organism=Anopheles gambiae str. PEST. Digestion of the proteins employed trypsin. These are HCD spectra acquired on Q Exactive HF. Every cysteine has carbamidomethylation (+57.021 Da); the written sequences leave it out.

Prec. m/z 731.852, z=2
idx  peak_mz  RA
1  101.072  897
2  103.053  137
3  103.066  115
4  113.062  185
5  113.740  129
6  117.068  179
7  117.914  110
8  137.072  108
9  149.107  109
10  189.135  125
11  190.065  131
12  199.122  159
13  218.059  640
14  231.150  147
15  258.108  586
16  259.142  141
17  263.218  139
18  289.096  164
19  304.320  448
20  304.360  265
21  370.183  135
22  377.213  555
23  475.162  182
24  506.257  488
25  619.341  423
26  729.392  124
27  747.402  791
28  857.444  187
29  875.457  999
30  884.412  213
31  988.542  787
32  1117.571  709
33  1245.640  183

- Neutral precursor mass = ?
  1461.689 Da, obtained as 2 × (m/z − 1.00728).

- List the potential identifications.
  GCQELQQLETSR(+14.02)
Certainty: fairly high

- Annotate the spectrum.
  * 189.135 = y1
* 377.213 = y3
* 506.257 = y4
* 619.341 = y5
* 747.402 = y6
* 875.457 = y7
* 988.542 = y8
* 1117.571 = y9
* 1245.640 = y10
* 218.059 = b2
* 475.162 = b4
* 259.142 = y2-NH3
* 729.392 = y6-H2O
* 857.444 = y7-H2O
* 190.065 = a2
* 258.108 = internal QE
* 289.096 = internal CQ
* 101.072 = imm(Q)

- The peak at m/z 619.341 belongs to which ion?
  The ion observed at m/z 619.341 is y5. It represents the last 5 residues (LETSR), charge 1+.

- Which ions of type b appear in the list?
  b2 and b4.

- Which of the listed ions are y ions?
  y1, y3, y4, y5, y6, y7, y8, y9 and y10.